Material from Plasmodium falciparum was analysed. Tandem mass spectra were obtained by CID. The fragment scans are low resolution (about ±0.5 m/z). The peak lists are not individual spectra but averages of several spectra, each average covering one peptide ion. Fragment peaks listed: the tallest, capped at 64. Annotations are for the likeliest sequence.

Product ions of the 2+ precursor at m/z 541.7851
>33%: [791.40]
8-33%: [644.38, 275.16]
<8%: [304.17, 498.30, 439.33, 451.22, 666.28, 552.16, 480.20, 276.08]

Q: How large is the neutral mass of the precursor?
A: The m/z less the proton mass (1.00728), all multiplied by 2, is 1081.556 Da.

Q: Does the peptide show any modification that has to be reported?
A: The answer is no.

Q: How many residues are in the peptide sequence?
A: It has 8 residues.

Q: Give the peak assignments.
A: y2 (304.17); y5 (644.38); y6 (791.40); b3 (439.33); b5 (666.28); y7-H2O++ (451.22); b2-NH3 (275.16)

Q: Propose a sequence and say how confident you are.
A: {"YQFINIER": "firm"}